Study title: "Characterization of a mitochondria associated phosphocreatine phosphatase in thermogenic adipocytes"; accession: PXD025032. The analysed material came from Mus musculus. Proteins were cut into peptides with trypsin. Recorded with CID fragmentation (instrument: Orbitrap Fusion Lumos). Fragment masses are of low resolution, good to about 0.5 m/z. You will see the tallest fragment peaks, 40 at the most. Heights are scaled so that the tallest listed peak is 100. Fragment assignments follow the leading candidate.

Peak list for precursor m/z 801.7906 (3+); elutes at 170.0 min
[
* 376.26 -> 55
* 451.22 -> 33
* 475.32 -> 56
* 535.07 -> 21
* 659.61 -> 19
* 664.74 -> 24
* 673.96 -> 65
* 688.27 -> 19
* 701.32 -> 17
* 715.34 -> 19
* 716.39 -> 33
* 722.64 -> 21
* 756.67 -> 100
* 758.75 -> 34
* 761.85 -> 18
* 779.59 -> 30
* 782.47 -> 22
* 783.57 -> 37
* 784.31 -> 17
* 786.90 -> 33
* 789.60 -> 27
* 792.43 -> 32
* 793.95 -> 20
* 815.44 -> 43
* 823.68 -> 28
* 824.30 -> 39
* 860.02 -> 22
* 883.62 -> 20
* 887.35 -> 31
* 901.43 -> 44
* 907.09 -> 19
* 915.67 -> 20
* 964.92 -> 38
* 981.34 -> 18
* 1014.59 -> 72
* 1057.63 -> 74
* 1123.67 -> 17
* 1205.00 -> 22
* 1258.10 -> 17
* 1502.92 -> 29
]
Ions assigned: 376.26: y1 +K[TMT6plex], 475.32: y2 +V, 901.43: y6, 451.22: y6^2, 673.96: y10^2, 758.75: y12^2 +AV, 981.34: y17^2, 887.35: b10, 1057.63: b12 +AV, 659.61: b14^2 +FI, 688.27: b15^2 +G, 1502.92: b16 +Q, 915.67: b19^2 +PTE, 964.92: b20^2 +V, 1014.59: b21^2 +V, 883.62: y6-H2O
Proposed peptides:
* ISAGLMTGGVAVFIGQPTEVVK[TMT6plex]: 0.90
Chemical formula: C106[13C]4H184N25[15N]O31S; Mass error: +2.2 ppm; Explained intensity: 48%; Backbone bonds with an ion: 9 of 21; Species: Mus musculus; Residues whose order the peaks leave open: I1-L5, M6-V10, A11-V12, F13-I14, P17-E19